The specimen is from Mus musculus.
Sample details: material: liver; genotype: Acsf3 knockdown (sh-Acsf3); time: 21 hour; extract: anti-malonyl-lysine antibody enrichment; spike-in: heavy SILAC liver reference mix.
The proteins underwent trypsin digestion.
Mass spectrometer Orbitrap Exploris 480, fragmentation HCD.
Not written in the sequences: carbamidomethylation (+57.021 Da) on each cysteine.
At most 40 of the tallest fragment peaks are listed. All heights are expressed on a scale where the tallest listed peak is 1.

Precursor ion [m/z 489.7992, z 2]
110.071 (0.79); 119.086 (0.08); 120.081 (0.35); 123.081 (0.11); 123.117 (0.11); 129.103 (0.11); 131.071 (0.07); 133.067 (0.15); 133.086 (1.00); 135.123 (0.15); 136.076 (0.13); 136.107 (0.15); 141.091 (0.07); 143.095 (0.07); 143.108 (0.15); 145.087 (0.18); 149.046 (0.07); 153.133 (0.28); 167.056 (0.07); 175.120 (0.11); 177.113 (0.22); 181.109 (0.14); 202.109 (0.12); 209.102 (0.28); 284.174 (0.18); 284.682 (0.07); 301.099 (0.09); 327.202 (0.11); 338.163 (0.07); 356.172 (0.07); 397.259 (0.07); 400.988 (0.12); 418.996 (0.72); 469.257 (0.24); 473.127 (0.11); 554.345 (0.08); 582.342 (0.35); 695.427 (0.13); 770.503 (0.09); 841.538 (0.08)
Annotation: 153.133 (y(1)); 284.174 (y(2)); 397.259 (y(3)); 770.503 (y(6)); 841.538 (y(7)); 209.102 (b(2)); 356.172 (b(3)); 469.257 (b(4)); 582.342 (b(5)); 695.427 (b(6)); 135.123 (y(1)-H2O); 136.107 (y(1)-NH3); 338.163 (b(3)-H2O); 181.109 (a(2)); 554.345 (a(5)); 110.071 (Imm-H); 120.081 (Imm-F)
Candidate: HAFLILMK(+6.02)
Estimated confidence: near certain, 99%
Competing matches: n/a
Modified residues: a heavy SILAC label on K8
Molecular formula: C41[13C]6H77N11O9S
Precursor mass error: +1.1 ppm
Share of listed intensity explained: 46%
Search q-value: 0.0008
Source protein: Cytochrome P450 2F2 (Cyp2f2, P33267)
Residues: 309-316
Species: Mus musculus